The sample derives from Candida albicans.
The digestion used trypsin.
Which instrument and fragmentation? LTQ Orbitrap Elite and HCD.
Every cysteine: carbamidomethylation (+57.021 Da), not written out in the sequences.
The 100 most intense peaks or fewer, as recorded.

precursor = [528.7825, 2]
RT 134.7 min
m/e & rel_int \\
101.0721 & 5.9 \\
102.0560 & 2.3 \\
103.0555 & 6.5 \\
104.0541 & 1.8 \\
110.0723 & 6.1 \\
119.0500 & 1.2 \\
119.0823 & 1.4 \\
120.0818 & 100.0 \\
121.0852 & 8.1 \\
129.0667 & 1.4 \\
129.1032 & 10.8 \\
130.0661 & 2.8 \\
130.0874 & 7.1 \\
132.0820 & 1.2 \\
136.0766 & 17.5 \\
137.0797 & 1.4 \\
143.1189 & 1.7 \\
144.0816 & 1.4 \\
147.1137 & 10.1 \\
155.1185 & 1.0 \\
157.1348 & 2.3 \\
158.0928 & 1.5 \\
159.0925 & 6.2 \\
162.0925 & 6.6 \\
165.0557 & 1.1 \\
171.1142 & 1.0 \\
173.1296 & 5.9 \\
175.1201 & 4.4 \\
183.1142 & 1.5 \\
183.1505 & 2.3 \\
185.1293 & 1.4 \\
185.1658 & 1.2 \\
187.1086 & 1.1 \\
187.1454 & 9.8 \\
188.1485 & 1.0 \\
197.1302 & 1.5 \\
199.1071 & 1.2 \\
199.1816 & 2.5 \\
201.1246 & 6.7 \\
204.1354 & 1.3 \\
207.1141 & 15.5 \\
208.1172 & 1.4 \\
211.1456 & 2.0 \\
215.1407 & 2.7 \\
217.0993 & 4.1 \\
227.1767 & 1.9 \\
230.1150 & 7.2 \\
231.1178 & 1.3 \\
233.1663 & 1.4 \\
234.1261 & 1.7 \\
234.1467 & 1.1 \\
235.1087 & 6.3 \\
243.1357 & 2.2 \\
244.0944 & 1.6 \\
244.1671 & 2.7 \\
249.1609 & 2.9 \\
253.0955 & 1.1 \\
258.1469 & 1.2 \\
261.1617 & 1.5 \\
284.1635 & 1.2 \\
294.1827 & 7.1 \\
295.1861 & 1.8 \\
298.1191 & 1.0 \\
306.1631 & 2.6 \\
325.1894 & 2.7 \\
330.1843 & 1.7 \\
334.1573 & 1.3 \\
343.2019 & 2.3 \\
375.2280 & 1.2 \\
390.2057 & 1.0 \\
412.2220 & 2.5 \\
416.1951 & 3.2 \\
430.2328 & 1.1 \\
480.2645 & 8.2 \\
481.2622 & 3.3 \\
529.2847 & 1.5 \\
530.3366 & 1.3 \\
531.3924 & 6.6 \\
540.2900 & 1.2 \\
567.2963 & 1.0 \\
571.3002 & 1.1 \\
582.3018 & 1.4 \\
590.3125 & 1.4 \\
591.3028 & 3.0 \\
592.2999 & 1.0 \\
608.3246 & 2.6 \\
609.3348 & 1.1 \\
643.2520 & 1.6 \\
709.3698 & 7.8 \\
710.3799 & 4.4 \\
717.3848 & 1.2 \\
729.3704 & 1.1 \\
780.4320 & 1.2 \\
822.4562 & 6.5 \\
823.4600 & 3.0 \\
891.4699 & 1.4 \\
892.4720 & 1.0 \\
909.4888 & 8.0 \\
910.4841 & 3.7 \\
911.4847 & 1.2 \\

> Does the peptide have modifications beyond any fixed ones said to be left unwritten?
None to report.

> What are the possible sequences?
FSLTQWFK [high]

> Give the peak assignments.
101.0721 [imm Q], 120.0818 [imm F], 121.0852 [imm F isotope], 129.1032 [y1-H2O], 130.0874 [y1-NH3], 147.1137 [y1], 159.0925 [imm W], 173.1296 [internal SL-CO], 183.1142 [internal SL-H2O], 187.1454 [internal LT-CO], 188.1485 [internal LT-CO isotope], 197.1302 [internal LT-H2O], 201.1246 [internal SL], 207.1141 [a2], 208.1172 [a2 isotope], 215.1407 [internal LT], 217.0993 [b2-H2O], 230.1150 [internal TQ], 231.1178 [internal TQ isotope], 235.1087 [b2], 294.1827 [y2], 295.1861 [y2 isotope], 306.1631 [internal WF-CO], 325.1894 [internal LTQ-H2O], 330.1843 [b3-H2O], 334.1573 [internal WF], 343.2019 [internal LTQ], 416.1951 [internal TQW], 430.2328 [internal SLTQ], 480.2645 [y3], 590.3125 [y4-H2O], 591.3028 [y4-NH3], 608.3246 [y4], 709.3698 [y5], 822.4562 [y6], 823.4600 [y6 isotope], 891.4699 [y7-H2O], 892.4720 [y7-H2O isotope], 909.4888 [y7], 910.4841 [y7 isotope], 911.4847 [y7 2nd isotope]

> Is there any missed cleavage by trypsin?
None.

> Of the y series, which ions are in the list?
y1, y2, y3, y4, y5, y6 and y7.

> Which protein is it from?
Thioredoxin domain-containing protein (CAALFM_CR03000CA, A0A1D8PSD5), residues 19 to 26.

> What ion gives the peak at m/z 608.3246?
The peak at m/z 608.3246 comes from y4, that is, the last 4 residues (QWFK), charge 1+.